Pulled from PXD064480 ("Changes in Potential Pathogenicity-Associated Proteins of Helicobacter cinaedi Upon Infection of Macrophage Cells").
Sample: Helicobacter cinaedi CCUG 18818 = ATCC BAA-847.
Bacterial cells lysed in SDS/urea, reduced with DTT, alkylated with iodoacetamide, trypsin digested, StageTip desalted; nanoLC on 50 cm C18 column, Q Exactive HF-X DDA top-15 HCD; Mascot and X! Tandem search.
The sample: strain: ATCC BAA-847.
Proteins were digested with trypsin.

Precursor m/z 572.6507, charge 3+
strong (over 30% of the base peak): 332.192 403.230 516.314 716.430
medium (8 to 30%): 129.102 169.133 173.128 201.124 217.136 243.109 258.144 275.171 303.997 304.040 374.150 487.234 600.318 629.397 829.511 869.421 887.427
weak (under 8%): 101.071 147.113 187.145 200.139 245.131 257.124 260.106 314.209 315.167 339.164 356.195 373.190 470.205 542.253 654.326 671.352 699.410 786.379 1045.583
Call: IMQNIADTISLIAGQK, confident
PTMs: none | Matched intensity: 90% | Cleavages seen: 14 of 15 | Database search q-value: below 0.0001 | Taxon: Helicobacter cinaedi | Neutral mass: 1714.930 Da | Order not shown by the fragments: I1-M2
What each peak is: 147.113 is y1 +K | 275.171 is y2 +Q | 332.192 is y3 +G | 403.230 is y4 +A | 516.314 is y5 +I | 629.397 is y6 +L | 716.430 is y7 +S | 829.511 is y8 +I | 1045.583 is y10 +DT | 245.131 is b2 +IM | 373.190 is b3 +Q | 487.234 is b4 +N | 600.318 is b5 +I | 671.352 is b6 +A | 786.379 is b7 +D | 887.427 is b8 +T | 129.102 is y1-H2O | 258.144 is y2-NH3 | 315.167 is y3-NH3 | 699.410 is y7-NH3 | 470.205 is b4-NH3 | 654.326 is b6-NH3 | 869.421 is b8-H2O | 217.136 is a2 | 173.128 is int(IS-CO) | 201.124 is int(IS) | 243.109 is int(QN) | 257.124 is int(AGQ) | 260.106 is int(MQ) | 314.209 is int(ISL) | 356.195 is int(QNI) | 374.150 is int(MQN) | 101.071 is imm(Q)